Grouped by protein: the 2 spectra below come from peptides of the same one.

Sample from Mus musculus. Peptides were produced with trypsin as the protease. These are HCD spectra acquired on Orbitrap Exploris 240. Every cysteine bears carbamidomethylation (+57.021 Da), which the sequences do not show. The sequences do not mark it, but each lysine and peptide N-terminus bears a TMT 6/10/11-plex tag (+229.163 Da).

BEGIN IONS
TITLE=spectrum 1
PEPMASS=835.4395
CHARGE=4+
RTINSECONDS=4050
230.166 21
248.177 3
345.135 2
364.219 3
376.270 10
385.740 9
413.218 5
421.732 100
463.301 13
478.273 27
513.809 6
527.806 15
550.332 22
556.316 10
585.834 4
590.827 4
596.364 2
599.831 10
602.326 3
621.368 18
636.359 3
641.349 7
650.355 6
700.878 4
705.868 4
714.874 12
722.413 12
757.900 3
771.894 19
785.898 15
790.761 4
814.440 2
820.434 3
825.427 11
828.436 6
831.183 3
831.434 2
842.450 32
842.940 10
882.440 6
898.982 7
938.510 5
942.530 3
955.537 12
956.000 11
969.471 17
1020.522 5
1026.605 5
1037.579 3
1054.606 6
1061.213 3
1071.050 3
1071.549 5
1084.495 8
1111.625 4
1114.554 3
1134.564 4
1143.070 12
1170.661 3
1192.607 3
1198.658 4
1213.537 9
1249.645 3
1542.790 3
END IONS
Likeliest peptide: RLNNDLVGSTENLLKEDSCTASSK
Confidence in the match: 99%
Fragment ions: 230.166 (whole tag), 345.135 (internal-TEN), 364.219 (b(4) 2+), 376.270 (y(1)), 413.218 (b(5)-NH3 2+), 421.732 (b(5) 2+), 463.301 (y(2)), 478.273 (b(6) 2+), 527.806 (b(7) 2+), 550.332 (y(3)), 556.316 (b(8) 2+), 590.827 (b(9)-H2O 2+), 596.364 (b(3)-NH3), 599.831 (b(9) 2+), 602.326 (internal-KED), 621.368 (y(4)), 641.349 (b(10)-H2O 2+), 650.355 (b(10) 2+), 705.868 (b(11)-H2O 2+), 714.874 (b(11) 2+), 722.413 (y(5)), 771.894 (b(12) 2+), 785.898 (y(10) 2+), 790.761 (b(17) 3+), 825.427 (b(5)-NH3), 828.436 (b(13) 2+), 831.183 (p-NH3 4+), 831.434 (p-NH3 4+ 13C), 842.450 (b(5)), 882.440 (y(6)), 898.982 (y(12) 2+), 938.510 (b(6)-NH3), 955.537 (b(6)), 956.000 (y(13) 2+), 969.471 (y(7)), 1020.522 (y(14) 2+), 1026.605 (a(7)), 1037.579 (b(7)-NH3), 1054.606 (b(7)), 1071.050 (y(15) 2+), 1071.549 (y(15) 2+ 13C), 1084.495 (y(8)), 1111.625 (b(8)), 1114.554 (y(16) 2+), 1134.564 (y(17)-NH3 2+), 1143.070 (y(17) 2+), 1170.661 (a(9)), 1192.607 (y(18) 2+), 1198.658 (b(9)), 1213.537 (y(9)), 1542.790 (b(12))

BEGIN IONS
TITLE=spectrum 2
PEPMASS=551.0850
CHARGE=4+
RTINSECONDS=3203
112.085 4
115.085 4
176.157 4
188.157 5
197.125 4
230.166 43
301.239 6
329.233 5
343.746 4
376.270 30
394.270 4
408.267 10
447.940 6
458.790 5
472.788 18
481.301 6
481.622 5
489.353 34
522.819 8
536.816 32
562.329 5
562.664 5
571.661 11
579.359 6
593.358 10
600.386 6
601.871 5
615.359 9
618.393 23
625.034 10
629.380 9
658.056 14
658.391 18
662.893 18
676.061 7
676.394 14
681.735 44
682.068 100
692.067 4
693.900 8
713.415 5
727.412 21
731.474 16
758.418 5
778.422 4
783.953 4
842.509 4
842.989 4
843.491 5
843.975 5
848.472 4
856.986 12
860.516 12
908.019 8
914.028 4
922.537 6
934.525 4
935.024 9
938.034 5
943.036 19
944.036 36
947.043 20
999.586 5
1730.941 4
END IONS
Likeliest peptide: VKEEQIRELELK
Confidence in the match: 99%
Fragment ions: 112.085 (imm R-NH3), 230.166 (whole tag), 301.239 (a(1)), 329.233 (b(1)), 343.746 (b(2) 2+), 376.270 (y(1)), 408.267 (b(3) 2+), 447.940 (b(7) 3+), 472.788 (b(4) 2+), 489.353 (y(2)), 536.816 (b(5) 2+), 571.661 (b(10) 3+), 593.358 (b(6) 2+), 600.386 (y(3)-H2O), 618.393 (y(3)), 625.034 (y(11) 3+), 629.380 (y(8) 2+), 662.893 (b(7)-NH3 2+), 693.900 (y(9) 2+), 727.412 (b(8)-NH3 2+), 731.474 (y(4)), 758.418 (y(10) 2+), 783.953 (b(9)-NH3 2+), 842.509 (y(5)-H2O), 843.491 (y(5)-NH3), 848.472 (b(10)-NH3 2+), 856.986 (b(10) 2+), 860.516 (y(5)), 999.586 (y(6)-NH3)

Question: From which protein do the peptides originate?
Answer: Macoilin (Maco1, Q7TQE6).

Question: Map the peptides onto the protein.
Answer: RLNNDLVGSTENLLKEDSCTASSK (297-320), VKEEQIRELELK (526-537).

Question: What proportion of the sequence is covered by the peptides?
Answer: Coverage by residue: 36 of 664 (5%).